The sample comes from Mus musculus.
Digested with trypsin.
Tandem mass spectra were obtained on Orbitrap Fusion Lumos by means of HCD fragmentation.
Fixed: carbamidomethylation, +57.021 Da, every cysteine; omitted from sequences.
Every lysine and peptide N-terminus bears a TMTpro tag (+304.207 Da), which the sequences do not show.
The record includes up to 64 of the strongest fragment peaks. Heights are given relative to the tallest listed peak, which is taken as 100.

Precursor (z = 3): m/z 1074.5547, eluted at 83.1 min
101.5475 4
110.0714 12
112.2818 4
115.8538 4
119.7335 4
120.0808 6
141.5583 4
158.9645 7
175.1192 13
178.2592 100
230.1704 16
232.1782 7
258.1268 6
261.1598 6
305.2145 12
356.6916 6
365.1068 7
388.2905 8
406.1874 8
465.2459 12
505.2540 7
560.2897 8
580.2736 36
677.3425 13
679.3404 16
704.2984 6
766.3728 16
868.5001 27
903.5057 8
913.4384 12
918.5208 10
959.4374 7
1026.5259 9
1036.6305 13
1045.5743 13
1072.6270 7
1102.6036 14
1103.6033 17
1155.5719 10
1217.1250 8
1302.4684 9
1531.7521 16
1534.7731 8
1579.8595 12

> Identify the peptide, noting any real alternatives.
1) CDVSFLESEDGSGKGAALITAVACR (confidence 0.99)

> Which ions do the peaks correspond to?
175.1192 [y1]; 406.1874 [y3]; 505.2540 [y4]; 677.3425 [y6]; 903.5057 [y8]; 1045.5743 [y10]; 1102.6036 [y11]; 868.5001 [y15++]; 465.2459 [b1]; 580.2736 [b2]; 679.3404 [b3]; 766.3728 [b4]; 913.4384 [b5]; 1026.5259 [b6]; 1155.5719 [b7]; 120.0808 [F immonium]; 305.2145 [tag ion]; 1103.6033 [y11 isotope]

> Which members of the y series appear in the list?
y1, y3, y4, y6, y8, y10, y11 and y15.

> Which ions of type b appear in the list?
b1, b2, b3, b4, b5, b6 and b7.